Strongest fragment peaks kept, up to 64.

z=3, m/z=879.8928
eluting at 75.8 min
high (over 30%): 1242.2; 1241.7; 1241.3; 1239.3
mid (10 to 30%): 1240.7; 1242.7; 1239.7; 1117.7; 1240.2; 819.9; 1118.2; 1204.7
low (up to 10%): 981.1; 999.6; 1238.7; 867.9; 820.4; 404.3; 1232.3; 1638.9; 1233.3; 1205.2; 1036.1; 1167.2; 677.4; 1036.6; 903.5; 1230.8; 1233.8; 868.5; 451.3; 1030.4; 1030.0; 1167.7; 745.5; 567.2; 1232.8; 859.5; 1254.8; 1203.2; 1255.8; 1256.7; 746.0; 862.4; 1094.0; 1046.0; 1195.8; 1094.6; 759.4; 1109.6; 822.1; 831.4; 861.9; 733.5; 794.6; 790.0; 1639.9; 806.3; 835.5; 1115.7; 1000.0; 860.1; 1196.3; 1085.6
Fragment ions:
1239.7 a6
1117.7 y14 2+
819.9 y12 2+
981.1 b12 2+
999.6 b3
404.3 b1
1638.9 y12
1036.1 y13 2+
677.4 y3
903.5 y5
451.3 y1
567.2 b2
1254.8 y8-NH3
1255.8 y8-NH3 13C
733.5 b8 2+
790.0 b9 2+
1639.9 y12 13C
Top candidate: (+304.21)-VYK(+304.21)PGNVVLRPELLK(+304.21) (confidence 90%)
Modifications: a TMTpro tag on the N-terminus, a TMTpro tag on K3 and a TMTpro tag on K15
Calculated mass: 2636.6563 Da
Precursor error: +0.1 ppm
Intensity explained: 18%
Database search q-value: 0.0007
Residues whose order the peaks leave open: P4-V8, P11-E12

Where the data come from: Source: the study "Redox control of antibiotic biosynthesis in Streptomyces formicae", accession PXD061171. Biological source: Streptomyces formicae. Sample details: material: whole-cell biomass; medium: SFM agar; time: 5 days growth. The sample was digested using trypsin. For these measurements the instrument was Orbitrap Eclipse and fragmentation was done by CID. Fragments were measured at unit resolution, so match them within 0.5 m/z.